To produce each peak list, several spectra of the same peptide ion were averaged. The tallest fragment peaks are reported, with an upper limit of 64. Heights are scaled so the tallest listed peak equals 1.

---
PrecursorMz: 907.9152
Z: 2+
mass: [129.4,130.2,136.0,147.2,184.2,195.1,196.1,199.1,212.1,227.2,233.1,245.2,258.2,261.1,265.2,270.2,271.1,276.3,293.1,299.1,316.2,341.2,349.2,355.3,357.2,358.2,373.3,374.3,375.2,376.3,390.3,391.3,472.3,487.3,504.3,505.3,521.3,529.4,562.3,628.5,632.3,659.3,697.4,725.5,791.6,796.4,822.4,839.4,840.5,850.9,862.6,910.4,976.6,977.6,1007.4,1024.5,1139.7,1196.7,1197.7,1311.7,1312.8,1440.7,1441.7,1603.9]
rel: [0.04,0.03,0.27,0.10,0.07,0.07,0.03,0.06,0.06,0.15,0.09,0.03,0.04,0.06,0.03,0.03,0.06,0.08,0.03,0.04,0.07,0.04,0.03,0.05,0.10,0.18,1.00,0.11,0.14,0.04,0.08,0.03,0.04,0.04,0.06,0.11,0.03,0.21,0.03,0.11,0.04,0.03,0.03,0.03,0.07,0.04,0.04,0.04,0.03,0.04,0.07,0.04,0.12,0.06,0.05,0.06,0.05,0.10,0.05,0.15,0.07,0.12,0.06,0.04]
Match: NPYEDGYNAYVGVPEK 99%
Molecular formula: C82H115N19O28
Theoretical neutral mass: 1813.8159 Da
Intensity explained: 75%
Stretches of unproven order: N1-P2
Assignments: 147.2 -> y1; 276.3 -> y2; 373.3 -> y3; 472.3 -> y4; 529.4 -> y5; 628.5 -> y6; 791.6 -> y7; 862.6 -> y8; 976.6 -> y9; 1139.7 -> y10; 1196.7 -> y11; 1311.7 -> y12; 1440.7 -> y13; 1603.9 -> y14; 212.1 -> b2; 375.2 -> b3; 504.3 -> b4; 839.4 -> b7; 1024.5 -> b9; 130.2 -> y1-NH3; 258.2 -> y2-H2O; 355.3 -> y3-H2O; 195.1 -> b2-NH3; 357.2 -> b3-H2O; 358.2 -> b3-NH3; 487.3 -> b4-NH3; 659.3 -> b6-NH3; 822.4 -> b7-NH3; 1007.4 -> b9-NH3; 184.2 -> a2; 136.0 -> imm. Y; 374.3 -> y3 13C; 376.3 -> b3 13C; 977.6 -> y9 13C; 1197.7 -> y11 13C; 1312.8 -> y12 13C; 1441.7 -> y13 13C

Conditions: The sample originates from Zea mays. MS2 fragmentation method: HCD. Low-resolution MS/MS; allow 0.5 m/z on fragment masses.